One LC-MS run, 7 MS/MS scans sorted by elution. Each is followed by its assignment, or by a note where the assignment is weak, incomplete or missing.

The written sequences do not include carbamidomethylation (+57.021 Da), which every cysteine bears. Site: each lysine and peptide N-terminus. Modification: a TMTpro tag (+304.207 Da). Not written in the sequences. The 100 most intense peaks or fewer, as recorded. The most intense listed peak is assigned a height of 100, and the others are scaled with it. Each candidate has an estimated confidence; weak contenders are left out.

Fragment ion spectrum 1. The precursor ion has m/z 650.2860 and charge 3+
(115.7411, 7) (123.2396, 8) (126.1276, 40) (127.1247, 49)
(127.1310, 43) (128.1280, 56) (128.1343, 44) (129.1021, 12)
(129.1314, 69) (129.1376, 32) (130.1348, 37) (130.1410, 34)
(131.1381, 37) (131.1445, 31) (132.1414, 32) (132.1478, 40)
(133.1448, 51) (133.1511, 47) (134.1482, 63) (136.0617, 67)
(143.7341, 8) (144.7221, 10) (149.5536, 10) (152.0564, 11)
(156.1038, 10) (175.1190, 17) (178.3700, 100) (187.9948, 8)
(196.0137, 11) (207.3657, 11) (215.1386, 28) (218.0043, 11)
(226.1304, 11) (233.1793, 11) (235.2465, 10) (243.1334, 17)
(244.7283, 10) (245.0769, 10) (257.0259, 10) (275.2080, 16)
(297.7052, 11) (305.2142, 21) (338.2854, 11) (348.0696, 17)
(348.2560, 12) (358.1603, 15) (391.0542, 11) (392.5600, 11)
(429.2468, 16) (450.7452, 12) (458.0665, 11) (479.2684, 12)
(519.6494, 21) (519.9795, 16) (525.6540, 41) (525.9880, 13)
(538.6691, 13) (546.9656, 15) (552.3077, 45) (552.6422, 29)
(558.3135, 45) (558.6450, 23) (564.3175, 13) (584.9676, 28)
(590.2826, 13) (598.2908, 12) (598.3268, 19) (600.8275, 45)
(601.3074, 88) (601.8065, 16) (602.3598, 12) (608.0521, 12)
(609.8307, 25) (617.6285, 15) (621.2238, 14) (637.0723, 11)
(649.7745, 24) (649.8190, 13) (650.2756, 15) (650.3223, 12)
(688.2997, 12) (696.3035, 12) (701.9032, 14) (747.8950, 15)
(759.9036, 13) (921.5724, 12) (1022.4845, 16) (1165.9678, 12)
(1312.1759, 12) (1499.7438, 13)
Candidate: unassigned

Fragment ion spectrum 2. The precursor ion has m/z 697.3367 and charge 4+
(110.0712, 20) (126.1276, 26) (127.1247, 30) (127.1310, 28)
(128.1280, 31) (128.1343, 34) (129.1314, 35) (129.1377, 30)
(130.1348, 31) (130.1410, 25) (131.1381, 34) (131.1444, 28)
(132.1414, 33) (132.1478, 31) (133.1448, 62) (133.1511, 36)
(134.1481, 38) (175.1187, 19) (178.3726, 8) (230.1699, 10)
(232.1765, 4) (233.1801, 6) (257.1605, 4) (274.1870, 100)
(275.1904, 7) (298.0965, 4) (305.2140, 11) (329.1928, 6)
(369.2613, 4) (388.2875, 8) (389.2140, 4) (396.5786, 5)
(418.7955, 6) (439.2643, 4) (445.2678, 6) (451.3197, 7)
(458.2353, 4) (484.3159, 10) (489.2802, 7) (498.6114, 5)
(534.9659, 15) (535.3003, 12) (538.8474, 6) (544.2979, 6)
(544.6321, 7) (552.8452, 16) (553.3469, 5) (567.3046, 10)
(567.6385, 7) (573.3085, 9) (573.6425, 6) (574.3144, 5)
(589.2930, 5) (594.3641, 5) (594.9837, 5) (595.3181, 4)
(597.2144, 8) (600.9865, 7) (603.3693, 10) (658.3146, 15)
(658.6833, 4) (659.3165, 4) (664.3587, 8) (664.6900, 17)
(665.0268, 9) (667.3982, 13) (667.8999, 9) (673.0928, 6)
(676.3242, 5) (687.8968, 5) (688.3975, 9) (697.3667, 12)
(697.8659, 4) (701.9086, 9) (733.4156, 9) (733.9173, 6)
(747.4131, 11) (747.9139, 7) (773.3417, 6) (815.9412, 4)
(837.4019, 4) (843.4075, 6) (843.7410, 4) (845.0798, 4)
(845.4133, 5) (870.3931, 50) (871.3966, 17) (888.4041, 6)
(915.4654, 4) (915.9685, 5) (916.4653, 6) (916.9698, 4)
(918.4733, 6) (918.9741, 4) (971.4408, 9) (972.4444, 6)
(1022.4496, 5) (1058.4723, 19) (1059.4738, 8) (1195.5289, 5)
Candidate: no peptide assigned

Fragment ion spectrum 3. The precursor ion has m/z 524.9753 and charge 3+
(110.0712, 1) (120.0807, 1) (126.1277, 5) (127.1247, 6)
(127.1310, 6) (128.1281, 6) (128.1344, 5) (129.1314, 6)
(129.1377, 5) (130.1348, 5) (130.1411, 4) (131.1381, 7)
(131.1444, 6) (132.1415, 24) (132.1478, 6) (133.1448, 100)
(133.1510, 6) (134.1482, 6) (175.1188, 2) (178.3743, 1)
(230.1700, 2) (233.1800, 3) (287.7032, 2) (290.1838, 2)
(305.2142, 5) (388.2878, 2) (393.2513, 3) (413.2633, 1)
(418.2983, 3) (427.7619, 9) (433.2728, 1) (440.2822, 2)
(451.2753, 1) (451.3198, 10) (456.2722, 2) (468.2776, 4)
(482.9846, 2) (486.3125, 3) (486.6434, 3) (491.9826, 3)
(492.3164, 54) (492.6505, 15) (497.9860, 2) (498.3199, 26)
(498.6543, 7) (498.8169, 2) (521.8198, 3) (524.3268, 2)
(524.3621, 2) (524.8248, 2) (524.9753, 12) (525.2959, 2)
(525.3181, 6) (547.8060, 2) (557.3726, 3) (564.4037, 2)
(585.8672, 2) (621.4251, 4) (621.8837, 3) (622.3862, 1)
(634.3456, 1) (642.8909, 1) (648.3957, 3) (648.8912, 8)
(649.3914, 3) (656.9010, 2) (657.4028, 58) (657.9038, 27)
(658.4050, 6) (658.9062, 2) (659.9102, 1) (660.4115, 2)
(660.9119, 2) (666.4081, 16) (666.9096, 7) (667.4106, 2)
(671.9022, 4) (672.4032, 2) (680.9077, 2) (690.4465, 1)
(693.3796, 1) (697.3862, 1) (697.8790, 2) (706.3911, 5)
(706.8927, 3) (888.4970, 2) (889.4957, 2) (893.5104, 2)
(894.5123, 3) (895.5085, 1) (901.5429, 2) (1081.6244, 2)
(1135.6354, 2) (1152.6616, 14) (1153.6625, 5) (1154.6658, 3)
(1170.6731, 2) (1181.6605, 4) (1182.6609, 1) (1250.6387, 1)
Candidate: LRPNS(+79.97)GIK (98%)
Interpreted peaks:
mz,ion
451.3198,y1
564.4037,y2
621.4251,y3
418.2983,b1
287.7032,b2 2+
393.2513,b4 2+
690.4465,y4-H3PO4
901.5429,y6-H3PO4
451.2753,y6-H3PO4 2+
557.3726,b2-NH3
427.7619,b5-H3PO4 2+
456.2722,b6-H3PO4 2+
492.3164,prec-H3PO4 3+
524.9753,prec 3+
305.2142,tag ion
126.1277,reporter
127.1247,reporter
127.1310,reporter
128.1281,reporter
128.1344,reporter
129.1314,reporter
129.1377,reporter
130.1348,reporter
130.1411,reporter
131.1381,reporter
131.1444,reporter
132.1415,reporter
132.1478,reporter
133.1448,reporter
133.1510,reporter
134.1482,reporter
492.6505,prec-H3PO4 3+ isotope

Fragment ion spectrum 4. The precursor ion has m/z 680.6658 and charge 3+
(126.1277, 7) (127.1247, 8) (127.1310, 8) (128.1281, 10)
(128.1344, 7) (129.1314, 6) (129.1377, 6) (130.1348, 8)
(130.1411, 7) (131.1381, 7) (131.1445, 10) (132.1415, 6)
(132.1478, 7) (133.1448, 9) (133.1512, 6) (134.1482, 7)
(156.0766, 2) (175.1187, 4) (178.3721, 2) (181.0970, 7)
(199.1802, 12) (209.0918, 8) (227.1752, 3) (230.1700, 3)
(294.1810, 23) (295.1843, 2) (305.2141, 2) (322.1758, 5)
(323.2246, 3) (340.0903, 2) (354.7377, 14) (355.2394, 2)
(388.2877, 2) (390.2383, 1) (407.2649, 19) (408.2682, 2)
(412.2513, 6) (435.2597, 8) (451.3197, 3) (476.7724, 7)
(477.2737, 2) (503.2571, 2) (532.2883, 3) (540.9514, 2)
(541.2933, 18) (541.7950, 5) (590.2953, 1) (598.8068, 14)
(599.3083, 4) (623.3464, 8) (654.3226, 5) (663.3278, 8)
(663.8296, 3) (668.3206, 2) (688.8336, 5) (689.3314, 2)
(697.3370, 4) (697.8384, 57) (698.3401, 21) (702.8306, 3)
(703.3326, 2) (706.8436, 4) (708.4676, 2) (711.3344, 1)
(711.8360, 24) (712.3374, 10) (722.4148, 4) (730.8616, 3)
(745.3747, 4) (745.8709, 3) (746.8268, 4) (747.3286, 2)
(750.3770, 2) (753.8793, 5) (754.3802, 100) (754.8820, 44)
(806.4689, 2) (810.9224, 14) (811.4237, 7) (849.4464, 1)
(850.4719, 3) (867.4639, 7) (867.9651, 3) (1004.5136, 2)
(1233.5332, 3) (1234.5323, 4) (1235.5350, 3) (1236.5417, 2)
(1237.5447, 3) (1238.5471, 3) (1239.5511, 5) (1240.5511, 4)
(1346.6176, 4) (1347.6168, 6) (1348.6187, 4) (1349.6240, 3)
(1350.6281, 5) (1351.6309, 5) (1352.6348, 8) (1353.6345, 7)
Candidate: none found

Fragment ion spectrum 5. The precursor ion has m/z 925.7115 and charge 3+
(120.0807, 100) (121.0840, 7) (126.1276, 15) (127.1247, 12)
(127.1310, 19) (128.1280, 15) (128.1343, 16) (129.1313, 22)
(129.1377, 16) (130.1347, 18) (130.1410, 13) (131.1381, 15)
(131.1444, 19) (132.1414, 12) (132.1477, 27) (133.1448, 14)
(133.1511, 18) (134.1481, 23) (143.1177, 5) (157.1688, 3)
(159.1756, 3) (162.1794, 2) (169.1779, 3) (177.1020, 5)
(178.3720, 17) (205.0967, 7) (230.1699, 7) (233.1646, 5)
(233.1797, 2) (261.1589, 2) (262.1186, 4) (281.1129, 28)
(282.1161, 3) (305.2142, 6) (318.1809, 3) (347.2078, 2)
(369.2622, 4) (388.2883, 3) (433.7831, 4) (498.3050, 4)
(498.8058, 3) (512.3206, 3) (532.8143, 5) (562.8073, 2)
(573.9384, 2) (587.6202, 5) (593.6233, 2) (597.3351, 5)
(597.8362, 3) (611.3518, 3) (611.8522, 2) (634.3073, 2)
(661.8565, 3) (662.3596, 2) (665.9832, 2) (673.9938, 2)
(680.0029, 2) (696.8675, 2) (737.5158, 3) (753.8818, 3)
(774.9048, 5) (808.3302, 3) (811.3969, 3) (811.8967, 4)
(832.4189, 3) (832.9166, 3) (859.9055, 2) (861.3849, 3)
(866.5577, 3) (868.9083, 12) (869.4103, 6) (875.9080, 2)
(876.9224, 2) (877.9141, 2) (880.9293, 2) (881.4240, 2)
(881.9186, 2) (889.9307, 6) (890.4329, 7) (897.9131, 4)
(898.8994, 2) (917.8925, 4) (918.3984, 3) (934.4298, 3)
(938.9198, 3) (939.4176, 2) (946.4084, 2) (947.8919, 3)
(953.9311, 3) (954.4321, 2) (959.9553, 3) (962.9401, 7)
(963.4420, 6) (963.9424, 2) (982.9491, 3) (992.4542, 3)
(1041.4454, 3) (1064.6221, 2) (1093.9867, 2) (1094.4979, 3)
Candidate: none found

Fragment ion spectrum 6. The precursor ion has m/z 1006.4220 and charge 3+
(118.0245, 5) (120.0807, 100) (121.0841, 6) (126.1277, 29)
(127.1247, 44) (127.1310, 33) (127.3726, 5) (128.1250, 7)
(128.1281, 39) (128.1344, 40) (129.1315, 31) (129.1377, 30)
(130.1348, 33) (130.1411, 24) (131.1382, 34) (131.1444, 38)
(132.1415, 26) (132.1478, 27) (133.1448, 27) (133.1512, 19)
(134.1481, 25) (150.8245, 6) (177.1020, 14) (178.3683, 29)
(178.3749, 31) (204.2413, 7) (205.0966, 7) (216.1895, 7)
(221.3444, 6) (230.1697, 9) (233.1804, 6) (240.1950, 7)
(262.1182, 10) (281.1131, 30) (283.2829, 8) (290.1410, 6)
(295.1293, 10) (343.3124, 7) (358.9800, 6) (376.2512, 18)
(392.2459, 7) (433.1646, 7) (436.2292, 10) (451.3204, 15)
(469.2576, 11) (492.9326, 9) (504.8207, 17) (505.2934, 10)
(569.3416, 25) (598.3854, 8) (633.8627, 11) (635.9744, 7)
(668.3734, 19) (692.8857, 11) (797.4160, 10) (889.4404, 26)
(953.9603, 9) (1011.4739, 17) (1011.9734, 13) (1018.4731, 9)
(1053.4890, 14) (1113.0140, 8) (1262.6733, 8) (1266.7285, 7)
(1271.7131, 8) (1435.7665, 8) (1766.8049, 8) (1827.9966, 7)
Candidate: none found

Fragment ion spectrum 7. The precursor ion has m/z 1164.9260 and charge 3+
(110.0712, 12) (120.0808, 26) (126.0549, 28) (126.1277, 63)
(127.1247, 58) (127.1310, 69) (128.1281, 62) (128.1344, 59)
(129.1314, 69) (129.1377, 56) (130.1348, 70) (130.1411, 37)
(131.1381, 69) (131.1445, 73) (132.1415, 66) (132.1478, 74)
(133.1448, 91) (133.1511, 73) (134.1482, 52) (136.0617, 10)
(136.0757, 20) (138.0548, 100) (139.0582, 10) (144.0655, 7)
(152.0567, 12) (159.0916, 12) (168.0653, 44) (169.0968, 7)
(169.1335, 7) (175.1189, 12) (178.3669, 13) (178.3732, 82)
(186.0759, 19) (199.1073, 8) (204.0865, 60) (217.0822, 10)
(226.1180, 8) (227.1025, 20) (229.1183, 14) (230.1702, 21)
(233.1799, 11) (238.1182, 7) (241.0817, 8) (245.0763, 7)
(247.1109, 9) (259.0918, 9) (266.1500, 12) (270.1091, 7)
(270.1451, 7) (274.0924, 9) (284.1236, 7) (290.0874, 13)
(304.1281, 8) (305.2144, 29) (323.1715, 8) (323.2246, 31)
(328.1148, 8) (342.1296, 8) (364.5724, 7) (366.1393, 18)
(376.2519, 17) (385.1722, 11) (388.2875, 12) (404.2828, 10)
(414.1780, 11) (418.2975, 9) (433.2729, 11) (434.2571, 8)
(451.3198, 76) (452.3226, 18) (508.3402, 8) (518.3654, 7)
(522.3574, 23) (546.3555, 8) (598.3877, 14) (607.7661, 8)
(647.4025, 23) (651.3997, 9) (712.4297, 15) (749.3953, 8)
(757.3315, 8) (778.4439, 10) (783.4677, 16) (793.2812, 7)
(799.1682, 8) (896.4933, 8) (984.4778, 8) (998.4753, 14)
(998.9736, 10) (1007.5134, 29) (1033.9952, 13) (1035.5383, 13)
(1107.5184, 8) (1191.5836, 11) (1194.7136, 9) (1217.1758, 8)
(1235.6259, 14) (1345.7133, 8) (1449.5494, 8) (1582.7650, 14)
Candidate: no confident match

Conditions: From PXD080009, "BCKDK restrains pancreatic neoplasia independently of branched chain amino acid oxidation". In terms of species, the sample is from Mus musculus. Mouse pancreas tissue from a KRAS G12D PanIN model was analysed to study the role of BCKDK and BCKDH complex loss in pancreatic neoplasia. Phosphopeptides were enriched and quantified with TMT 16-plex labelling. Digestion protease: trypsin. The peptide ions were fragmented by HCD; the mass spectrometer was Orbitrap Fusion Lumos.